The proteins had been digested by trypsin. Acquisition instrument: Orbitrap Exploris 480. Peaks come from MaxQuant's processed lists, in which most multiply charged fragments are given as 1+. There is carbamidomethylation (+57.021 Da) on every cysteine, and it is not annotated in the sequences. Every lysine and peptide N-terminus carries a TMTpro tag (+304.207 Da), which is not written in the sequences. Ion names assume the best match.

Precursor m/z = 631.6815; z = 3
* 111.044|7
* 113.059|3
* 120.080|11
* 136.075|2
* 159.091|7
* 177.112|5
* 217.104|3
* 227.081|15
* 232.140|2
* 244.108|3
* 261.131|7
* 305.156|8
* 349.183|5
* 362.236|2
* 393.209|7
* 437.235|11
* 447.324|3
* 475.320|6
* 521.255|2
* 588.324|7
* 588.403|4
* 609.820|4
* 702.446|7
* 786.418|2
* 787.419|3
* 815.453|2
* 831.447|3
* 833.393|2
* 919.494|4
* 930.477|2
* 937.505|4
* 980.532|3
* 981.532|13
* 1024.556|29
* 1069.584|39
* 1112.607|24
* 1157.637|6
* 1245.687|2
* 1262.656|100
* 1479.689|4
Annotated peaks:
| m/z | ion |
|---|---|
| 232.140 | y2+ +GR |
| 588.324 | y5+ +GWL |
| 815.453 | y7+ +NL |
| 930.477 | y8+ +D |
| 362.236 | b1+ +G |
| 475.320 | b2+ +L |
| 588.403 | b3+ +I |
| 702.446 | b4+ +N |
| 447.324 | a2+ |
| 120.080 | F immonium |
| 159.091 | W immonium |
Proposed peptide: GLINFNDNLGWLGR (fairly high)
Modifications: only the fixed ones
Molecular formula: C80[13C]7H134N22[15N]2O23
Precursor mass error: -0.1 ppm
Backbone bonds with an ion: 8 of 13
Neutral mass: 1892.023 Da